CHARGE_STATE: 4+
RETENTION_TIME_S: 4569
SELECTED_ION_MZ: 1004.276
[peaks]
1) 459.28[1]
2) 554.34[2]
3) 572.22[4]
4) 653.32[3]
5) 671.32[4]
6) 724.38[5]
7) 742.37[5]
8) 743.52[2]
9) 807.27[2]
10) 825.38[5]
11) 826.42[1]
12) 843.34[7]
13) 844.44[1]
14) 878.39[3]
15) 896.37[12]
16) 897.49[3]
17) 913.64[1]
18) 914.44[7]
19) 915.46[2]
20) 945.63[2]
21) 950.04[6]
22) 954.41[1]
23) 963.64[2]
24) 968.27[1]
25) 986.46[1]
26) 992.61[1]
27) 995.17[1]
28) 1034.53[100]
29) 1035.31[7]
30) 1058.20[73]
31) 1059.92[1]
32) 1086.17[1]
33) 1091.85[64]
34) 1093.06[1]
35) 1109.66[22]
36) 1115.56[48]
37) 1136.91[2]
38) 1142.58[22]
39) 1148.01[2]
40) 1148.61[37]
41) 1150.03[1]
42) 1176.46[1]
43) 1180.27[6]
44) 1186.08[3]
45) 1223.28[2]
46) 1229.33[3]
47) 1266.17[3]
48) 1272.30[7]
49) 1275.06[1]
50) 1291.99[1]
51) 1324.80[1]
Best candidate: TVEEIVATAPDGAIFNNAGQVLNHNLYFLQFAPKPSK
Estimated probability: 90%
PTMs: none
Molecular formula: C184H281N47O54
Theoretical neutral mass: 4013.0687 Da
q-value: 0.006
Observed mass: 4013.075 Da
Fragment matches: 554.34 b5-18, 572.22 b5, 653.32 b6-18, 671.32 b6, 724.38 b7-18, 742.37 b7, 743.52 b7 M+1, 825.38 b8-18, 826.42 b8-18 M+1, 843.34 b8, 844.44 b8 M+1, 896.37 b9-18, 897.49 b9-18 M+1, 914.44 b9, 915.46 b9 M+1, 1034.53 y28(3+), 1058.20 y29(3+), 1091.85 y30(3+), 1109.66 y31-17(3+) or y31-18(3+), 1115.56 y31(3+), 1142.58 y32-18(3+) or y32-17(3+), 1148.61 y32(3+)

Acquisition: Organism of origin: Bacteroides thetaiotaomicron. Experimental condition: strain: 3731. Proteins were cut into peptides with trypsin. Instrument used: LTQ Orbitrap Classic. Fragmentation used: CID. Low-resolution MS/MS; allow 0.5 m/z on fragment masses.